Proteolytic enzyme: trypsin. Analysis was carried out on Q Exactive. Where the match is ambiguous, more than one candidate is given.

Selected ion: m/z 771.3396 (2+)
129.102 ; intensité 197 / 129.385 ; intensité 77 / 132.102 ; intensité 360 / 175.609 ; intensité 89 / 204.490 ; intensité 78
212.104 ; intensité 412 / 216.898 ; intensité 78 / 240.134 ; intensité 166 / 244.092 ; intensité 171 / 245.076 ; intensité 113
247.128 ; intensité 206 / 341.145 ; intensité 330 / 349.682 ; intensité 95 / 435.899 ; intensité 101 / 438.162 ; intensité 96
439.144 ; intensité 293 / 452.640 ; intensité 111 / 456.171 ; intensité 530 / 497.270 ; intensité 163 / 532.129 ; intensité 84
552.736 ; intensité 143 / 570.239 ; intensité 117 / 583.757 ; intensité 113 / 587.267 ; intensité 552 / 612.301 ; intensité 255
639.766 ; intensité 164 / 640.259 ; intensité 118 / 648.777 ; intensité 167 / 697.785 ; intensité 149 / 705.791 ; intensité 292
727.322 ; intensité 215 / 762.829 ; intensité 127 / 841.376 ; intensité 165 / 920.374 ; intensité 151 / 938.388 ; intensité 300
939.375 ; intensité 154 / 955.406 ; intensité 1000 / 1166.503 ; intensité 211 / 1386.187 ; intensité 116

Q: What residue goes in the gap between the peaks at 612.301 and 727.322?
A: The difference is 115.021, which corresponds to aspartate (D), residue mass 115.027.

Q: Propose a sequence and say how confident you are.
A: (-17.03)-QKKEDDNNPNEDL (very strong, 99%)

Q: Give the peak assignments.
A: b8 955.406, y5 587.267, int PNED 456.171, int NP 212.104, y1 132.102, int PNE 341.145, b8-17 938.388, b12^2 705.791, b5 612.301, b6 727.322, b10 1166.503, y2 247.128, int NE 244.092, b2 240.134, b11-17^2 639.766, b4 497.270, precursor-17^2 762.829, y5-17 570.239, int ED 245.076, b10^2 583.757

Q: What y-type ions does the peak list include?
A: y1, y2 and y5.

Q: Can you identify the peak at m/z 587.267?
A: Identity of m/z 587.267: y5 - the last 5 residues (PNEDL), charge 1+.

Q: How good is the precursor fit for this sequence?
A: The deviation from the calculated m/z of 771.3393 is +0.3 ppm.

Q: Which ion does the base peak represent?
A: That's b8 at m/z 955.406, in other words the first 8 residues (QKKEDDNN), charge 1+.